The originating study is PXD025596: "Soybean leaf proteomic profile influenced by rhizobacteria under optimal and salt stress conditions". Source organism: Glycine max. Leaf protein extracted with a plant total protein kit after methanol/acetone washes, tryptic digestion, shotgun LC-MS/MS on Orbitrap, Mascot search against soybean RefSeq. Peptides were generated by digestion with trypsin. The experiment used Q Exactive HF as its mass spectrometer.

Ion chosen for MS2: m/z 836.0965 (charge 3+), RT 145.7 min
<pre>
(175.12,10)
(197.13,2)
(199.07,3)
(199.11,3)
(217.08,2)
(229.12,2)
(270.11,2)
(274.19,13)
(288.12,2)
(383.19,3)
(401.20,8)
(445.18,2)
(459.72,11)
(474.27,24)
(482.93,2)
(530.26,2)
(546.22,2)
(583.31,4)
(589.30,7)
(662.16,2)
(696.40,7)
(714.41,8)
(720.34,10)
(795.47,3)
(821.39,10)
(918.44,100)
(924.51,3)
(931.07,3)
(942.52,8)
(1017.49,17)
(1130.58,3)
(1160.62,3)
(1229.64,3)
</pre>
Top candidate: LGTEITVVEFASEIVPTMDAEVR (99%)
Mass error: +0.2 ppm
Backbone bonds with an ion: 13 of 22
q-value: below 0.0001
Species: Glycine max
Observed mass: 2505.268 Da
Explained peaks: 175.12 y1, 197.13 int. VP, 199.07 int. SE-H2O, 199.11 int. PT, 217.08 int. SE, 229.12 int. VE, 270.11 int. GTE-H2O, 274.19 y2, 288.12 int. GTE, 383.19 b4-H2O, 401.20 b4, 445.18 int. PTMD, 459.72 y8++, 474.27 y4, 589.30 y5, 696.40 b7-H2O, 714.41 b7, 720.34 y6, 795.47 b8-H2O, 821.39 y7, 918.44 y8, 924.51 b9-H2O, 942.52 b9, 1017.49 y9, 1130.58 y10, 1160.62 b11, 1229.64 b12-H2O